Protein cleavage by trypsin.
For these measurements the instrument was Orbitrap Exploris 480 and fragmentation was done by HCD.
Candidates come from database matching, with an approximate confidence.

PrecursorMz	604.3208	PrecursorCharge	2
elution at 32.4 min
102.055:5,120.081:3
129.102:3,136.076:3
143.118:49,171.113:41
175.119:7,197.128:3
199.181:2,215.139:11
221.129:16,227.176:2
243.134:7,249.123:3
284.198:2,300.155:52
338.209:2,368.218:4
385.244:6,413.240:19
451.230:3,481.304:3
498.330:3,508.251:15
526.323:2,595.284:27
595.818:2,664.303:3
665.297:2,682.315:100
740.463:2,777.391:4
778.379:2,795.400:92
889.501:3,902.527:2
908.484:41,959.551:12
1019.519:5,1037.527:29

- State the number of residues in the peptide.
  11 residues in total.

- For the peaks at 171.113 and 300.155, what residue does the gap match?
  The residue mass of glutamate (E) is 129.043, which matches the gap of 129.042.

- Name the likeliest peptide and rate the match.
  GIEILSSGFER, probability 99%

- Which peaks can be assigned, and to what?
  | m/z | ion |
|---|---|
| 102.055 | E immonium |
| 120.081 | F immonium |
| 143.118 | a2 |
| 171.113 | b2 |
| 175.119 | y1 |
| 199.181 | int(IL-28) |
| 215.139 | int(IE-28) |
| 227.176 | int(IL) |
| 243.134 | int(IE) |
| 300.155 | b3 |
| 385.244 | a4 |
| 413.240 | b4 |
| 451.230 | y3 |
| 498.330 | a5 |
| 508.251 | y4 |
| 526.323 | b5 |
| 595.284 | y5 |
| 664.303 | y6-18 |
| 682.315 | y6 |
| 777.391 | y7-18 |
| 778.379 | y7-17 |
| 795.400 | y7 |
| 908.484 | y8 |
| 1019.519 | y9-18 |
| 1037.527 | y9 |

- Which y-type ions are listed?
  y1, y3, y4, y5, y6, y7, y8 and y9.

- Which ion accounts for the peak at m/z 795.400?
  For m/z 795.400, the assignment is y7: the last 7 residues (LSSGFER), charge 1+.

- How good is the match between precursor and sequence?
  The m/z should be 604.3195 in theory, so the error is +2.1 ppm.